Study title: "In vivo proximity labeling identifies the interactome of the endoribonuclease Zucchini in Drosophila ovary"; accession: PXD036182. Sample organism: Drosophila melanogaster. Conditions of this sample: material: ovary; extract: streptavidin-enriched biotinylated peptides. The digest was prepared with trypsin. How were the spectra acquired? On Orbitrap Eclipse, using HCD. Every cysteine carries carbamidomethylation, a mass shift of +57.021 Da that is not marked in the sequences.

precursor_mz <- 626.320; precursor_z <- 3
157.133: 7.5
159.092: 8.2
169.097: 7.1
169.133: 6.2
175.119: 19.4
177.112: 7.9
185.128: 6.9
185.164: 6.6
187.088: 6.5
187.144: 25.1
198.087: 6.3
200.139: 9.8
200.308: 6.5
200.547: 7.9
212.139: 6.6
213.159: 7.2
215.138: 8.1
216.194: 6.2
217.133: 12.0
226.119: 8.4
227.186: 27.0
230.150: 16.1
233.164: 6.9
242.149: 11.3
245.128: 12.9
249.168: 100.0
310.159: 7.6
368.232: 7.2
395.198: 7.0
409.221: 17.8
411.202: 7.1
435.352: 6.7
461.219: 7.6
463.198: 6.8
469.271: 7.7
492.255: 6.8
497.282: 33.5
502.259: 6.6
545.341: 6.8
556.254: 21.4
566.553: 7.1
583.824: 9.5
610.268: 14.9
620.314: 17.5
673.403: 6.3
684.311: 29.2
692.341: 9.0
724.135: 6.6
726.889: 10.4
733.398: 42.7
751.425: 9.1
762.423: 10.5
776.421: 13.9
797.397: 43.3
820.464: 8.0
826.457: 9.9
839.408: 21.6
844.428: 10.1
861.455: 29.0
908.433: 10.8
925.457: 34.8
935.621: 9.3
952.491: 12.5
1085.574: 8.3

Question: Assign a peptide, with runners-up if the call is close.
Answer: TKPFMSFIQLQM(ox)FSR (99%)

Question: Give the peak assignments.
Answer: 175.12: y1 | 409.22: y3 | 556.25: y4 | 684.31: y5 | 797.40: y6 | 925.46: y7 | 230.15: b2 | 692.34: b6 | 839.41: b7 | 952.49: b8 | 245.13: y2-NH3 | 492.26: y4-CH4SO | 733.40: y6-CH4SO | 861.46: y7-CH4SO | 908.43: y7-NH3 | 212.14: b2-H2O | 411.20: b7-H2O^2+ | 620.31: p-H2O^3+ | 463.20: internal-PFMS | 610.27: internal-PFMSF

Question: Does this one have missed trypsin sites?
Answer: No missed sites.

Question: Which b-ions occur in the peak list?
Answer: b2, b6, b7 and b8.

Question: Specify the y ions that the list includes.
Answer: y1, y3, y4, y5, y6 and y7.